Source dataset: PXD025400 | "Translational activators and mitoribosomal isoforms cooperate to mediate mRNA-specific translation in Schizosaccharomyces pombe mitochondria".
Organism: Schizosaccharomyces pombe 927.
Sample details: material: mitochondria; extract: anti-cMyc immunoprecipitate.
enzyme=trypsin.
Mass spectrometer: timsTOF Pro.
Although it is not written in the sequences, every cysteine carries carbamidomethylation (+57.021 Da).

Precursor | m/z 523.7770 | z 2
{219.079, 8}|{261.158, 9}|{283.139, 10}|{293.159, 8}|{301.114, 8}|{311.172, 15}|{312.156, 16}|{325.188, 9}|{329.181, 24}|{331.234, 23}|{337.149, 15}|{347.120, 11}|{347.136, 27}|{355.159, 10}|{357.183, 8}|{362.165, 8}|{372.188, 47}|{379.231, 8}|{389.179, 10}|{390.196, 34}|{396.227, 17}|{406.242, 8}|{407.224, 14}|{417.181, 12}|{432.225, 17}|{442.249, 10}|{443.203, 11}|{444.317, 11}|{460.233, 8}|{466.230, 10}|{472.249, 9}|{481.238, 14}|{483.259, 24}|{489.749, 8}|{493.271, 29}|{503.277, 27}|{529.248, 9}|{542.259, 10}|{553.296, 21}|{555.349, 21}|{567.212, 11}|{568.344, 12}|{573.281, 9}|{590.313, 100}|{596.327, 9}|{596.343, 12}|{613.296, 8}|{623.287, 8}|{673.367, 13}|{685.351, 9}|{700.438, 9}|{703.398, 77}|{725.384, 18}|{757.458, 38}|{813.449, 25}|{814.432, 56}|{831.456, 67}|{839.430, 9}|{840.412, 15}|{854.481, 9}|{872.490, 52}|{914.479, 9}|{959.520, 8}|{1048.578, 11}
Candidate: SSDGQQIALK, secure
Modified residues: none | Molecular formula: C43H75N13O17 | Monoisotopic mass: 1045.5404 Da | Mass error: -0.9 ppm | Cleavages seen: 6 of 9 | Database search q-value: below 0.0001 | Protein match: FAS1 domain-containing protein fsc1 (fsc1, O94439) | Position in protein: 104-113 | Neutral mass: 1045.539 Da | Residues whose order the peaks leave open: A8-K10
Peak identities:
331.234	y3+
347.120	b4+
379.231	y7++
444.317	y4+
555.349	y5-NH3+
700.438	y6+
757.458	y7+
854.481	y8-H2O+
872.490	y8+
959.520	y9+